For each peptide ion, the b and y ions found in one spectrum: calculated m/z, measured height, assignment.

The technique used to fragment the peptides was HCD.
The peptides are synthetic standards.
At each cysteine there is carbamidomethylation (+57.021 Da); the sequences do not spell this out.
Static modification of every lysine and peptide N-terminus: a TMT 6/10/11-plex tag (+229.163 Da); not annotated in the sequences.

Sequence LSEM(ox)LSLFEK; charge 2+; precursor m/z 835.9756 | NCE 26
343.254 Th / 100 "b1"
376.276 Th / 94 "y1"
430.286 Th / 35 "b2"
505.318 Th / 42 "y2"
559.329 Th / 55 "b3"
652.387 Th / 49 "y3"
706.364 Th / 28 "b4"
765.471 Th / 27 "y4"
819.448 Th / 40 "b5"
852.503 Th / 58 "y5"
906.480 Th / 18 "b6"
965.587 Th / 36 "y6"
1019.564 Th / 39 "b7"
1112.622 Th / 25 "y7"
1241.665 Th / 10 "y8"
1295.675 Th / 47 "b9"
1328.697 Th / 62 "y9"

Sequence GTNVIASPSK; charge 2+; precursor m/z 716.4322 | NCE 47
287.192 Th / 20 "b1"
376.276 Th / 32 "y1"
388.239 Th / 24 "b2"
463.308 Th / 8 "y2"
502.282 Th / 100 "b3"
560.361 Th / 37 "y3"
601.351 Th / 62 "b4"
647.393 Th / 18 "y4"
714.435 Th / 28 "b5"
718.430 Th / 13 "y5"
785.472 Th / 12 "b6"
831.514 Th / 4 "y6"
872.504 Th / 2 "b7"

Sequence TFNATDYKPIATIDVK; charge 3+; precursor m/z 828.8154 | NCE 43
331.218 Th / 45 "b1"
376.276 Th / 60 "y1"
475.344 Th / 100 "y2"
478.286 Th / 23 "b2"
590.371 Th / 33 "y3"
592.329 Th / 33 "b3"
663.366 Th / 17 "b4"
700.385 Th / 28 "b8^2"
703.455 Th / 15 "y4"
721.971 Th / 4 "y9^2"
748.911 Th / 5 "b9^2"
764.414 Th / 10 "b5"
803.503 Th / 8 "y10^2"
804.503 Th / 16 "y5"
805.453 Th / 10 "b10^2"
840.972 Th / 4 "b11^2"
861.016 Th / 1 "y11^2"
875.540 Th / 18 "y6"
879.441 Th / 62 "b6"
891.496 Th / 2 "b12^2"
988.624 Th / 3 "y7"
1005.551 Th / 5 "b14^2"
1042.504 Th / 13 "b7"
1085.677 Th / 24 "y8"
1399.762 Th / 2 "b8"